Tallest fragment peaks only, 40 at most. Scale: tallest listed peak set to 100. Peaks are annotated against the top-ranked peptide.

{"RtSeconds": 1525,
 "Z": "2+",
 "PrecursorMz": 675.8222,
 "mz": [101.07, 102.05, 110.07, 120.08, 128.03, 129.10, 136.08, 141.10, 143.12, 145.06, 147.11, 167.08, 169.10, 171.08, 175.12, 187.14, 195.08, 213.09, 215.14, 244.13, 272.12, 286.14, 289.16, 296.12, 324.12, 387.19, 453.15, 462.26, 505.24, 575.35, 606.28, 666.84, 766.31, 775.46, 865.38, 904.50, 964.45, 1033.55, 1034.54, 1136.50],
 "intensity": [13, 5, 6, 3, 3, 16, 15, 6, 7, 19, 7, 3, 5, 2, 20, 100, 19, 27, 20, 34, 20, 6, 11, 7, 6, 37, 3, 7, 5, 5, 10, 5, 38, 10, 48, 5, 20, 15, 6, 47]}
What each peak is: 175.12 [y1 +R] | 289.16 [y2 +N] | 505.24 [y4 +SE] | 606.28 [y5 +T] | 766.31 [y6 +C(cam)] | 865.38 [y7 +V] | 964.45 [y8 +V] | 1136.50 [y9 +D(cam)] | 215.14 [b2 +TI] | 387.19 [b3 +D(cam)] | 187.14 [a2] | 244.13 [int(D(cam)V-CO)] | 272.12 [int(D(cam)V)] | 286.14 [int(ID(cam))] | 102.05 [imm E]
Potential peptides: {"TID(cam)VVC(cam)TSENR": "90%"}
Modified residues: carbamidomethylation on D3 and carbamidomethylation on C6 | Formula: C53H91N17O22S | Theoretical neutral mass: 1349.6245 Da | Cleavages seen: 8 of 10 | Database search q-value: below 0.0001 | Order not shown by the fragments: T1-I2, S8-E9

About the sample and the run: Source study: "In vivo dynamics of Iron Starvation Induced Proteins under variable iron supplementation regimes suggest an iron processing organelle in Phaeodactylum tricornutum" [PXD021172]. Species of origin: Phaeodactylum tricornutum. The digestion used trypsin. Measured on Q Exactive Plus.